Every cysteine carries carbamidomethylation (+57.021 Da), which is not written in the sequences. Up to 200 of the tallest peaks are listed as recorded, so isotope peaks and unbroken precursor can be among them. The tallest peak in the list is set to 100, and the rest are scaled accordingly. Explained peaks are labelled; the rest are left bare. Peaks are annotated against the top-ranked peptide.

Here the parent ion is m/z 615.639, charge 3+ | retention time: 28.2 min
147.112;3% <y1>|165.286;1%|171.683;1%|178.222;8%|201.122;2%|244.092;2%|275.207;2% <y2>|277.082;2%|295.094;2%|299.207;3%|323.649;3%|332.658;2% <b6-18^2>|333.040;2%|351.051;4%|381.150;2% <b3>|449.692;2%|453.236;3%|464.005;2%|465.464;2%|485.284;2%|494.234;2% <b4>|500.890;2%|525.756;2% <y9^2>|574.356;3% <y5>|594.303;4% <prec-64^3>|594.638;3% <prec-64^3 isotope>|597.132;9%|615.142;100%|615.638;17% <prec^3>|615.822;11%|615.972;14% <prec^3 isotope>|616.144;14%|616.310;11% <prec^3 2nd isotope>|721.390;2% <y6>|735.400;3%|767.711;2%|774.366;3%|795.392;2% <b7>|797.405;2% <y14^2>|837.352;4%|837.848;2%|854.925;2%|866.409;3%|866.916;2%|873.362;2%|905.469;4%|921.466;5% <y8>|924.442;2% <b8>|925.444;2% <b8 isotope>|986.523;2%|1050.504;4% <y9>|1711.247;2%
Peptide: HNELSTLEAEM[Oxidation]AVEKK
Confidence: 99%
Modified residues: oxidation on M11; Elemental formula: C77H129N21O29S; Share of listed intensity explained: 29%; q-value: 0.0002; Protein: DNA-directed RNA polymerase subunit beta' (rpoC, A0QS66); Taxon: Mycolicibacterium smegmatis; Stretches of unproven order: H1-N2, S5-L7, A9-E10, A12-E14

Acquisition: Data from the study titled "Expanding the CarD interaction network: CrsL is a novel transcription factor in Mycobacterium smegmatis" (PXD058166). Source species: Mycolicibacterium smegmatis. Sample details: material: cells; genotype: CarD-FLAG; treatment: anhydrotetracycline induction; dose: 1 ng/mL anhydrotetracycline; time: exponential phase (6 h); medium: Middlebrook 7H9 with 0.2% glycerol and 0.05% Tween 80; extract: anti-FLAG immunoprecipitation eluate. The protein sample was treated with trypsin for digestion. Instrument used: Orbitrap Fusion Lumos. Fragmentation used: HCD.